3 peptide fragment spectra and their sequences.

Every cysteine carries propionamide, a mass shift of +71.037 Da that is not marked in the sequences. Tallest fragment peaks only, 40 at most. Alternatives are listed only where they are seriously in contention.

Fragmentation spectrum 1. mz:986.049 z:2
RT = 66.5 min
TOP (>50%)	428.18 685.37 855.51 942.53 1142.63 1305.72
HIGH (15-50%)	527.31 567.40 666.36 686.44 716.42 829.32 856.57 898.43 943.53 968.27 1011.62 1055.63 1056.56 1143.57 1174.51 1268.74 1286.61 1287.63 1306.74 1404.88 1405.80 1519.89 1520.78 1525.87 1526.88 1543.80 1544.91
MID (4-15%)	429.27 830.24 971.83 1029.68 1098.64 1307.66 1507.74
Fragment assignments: 428.18 = y4 | 429.27 = y4 13C | 527.31 = y5 | 567.40 = b5 | 666.36 = b6 | 685.37 = y7 | 686.44 = y7 13C | 829.32 = b7 | 830.24 = b7 13C | 855.51 = y9 | 856.57 = y9 13C | 898.43 = b8-H2O | 942.53 = y10 | 943.53 = y10 13C | 1011.62 = b9-H2O | 1029.68 = b9 | 1055.63 = y11 | 1056.56 = y11 13C | 1098.64 = b10-H2O | 1142.63 = y12 | 1143.57 = y12 13C | 1268.74 = b12-H2O | 1286.61 = b12 | 1305.72 = y13 | 1306.74 = y13 13C | 1404.88 = y14 | 1405.80 = y14 13C | 1519.89 = y15 | 1520.78 = y15 13C | 1525.87 = b15-H2O | 1526.88 = b15-H2O 13C | 1543.80 = b15 | 1544.91 = b15 13C
Top candidate: LPIQDVYSISGIGTVPVGR, near certain

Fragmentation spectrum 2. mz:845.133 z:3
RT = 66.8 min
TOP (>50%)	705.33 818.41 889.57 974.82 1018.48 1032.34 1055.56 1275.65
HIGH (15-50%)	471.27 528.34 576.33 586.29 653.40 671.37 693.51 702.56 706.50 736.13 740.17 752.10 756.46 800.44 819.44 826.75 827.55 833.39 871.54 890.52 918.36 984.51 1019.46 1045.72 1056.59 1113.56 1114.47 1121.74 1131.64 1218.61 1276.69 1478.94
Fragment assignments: 471.27 = y4 | 528.34 = y10^2+ or a5 | 586.29 = y5 | 653.40 = b6 | 740.17 = b13^2+ | 756.46 = y7 | 889.57 = b16^2+ | 918.36 = b17^2+ | 974.82 = b18^2+ | 1032.34 = b19^2+ | 1055.56 = y10 | 1056.59 = y10 13C | 1121.74 = b10 | 1478.94 = b13
Top candidate: SLLNKPELLILDEPTTGLDPQAR, very likely

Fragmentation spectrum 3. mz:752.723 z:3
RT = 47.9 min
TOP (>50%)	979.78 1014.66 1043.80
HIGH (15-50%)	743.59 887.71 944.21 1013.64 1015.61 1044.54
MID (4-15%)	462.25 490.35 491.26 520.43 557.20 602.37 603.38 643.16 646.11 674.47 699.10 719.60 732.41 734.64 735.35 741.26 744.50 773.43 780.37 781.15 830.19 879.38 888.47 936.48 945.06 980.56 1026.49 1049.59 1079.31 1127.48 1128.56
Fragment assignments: 520.43 = y9^2+ | 602.37 = y5 | 699.10 = y12^2+ | 780.37 = y13^2+ | 830.19 = y14^2+ | 887.71 = y15^2+ | 944.21 = y16^2+ | 979.78 = y17^2+ | 1043.80 = y19^2+ | 1079.31 = y20^2+
Top candidate: VAGAALDVYVEEPPKDCPLAK, near certain

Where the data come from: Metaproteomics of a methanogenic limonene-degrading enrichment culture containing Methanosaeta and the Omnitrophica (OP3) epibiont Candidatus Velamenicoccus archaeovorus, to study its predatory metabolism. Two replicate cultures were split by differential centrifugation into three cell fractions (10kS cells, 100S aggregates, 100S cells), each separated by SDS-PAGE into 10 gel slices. Experimental condition: run type: fraction series; organism: Methanosaeta and Candidatus Velamenicoccus archaeovorus (enrichment culture); material: cells; medium: methanogenic medium with limonene as carbon source; fraction: gel slice 02. Proteins were subjected to digestion with trypsin. The mass spectrometer used was LTQ Orbitrap Velos, with CID as the fragmentation method. Fragment tolerance: 0.5 m/z.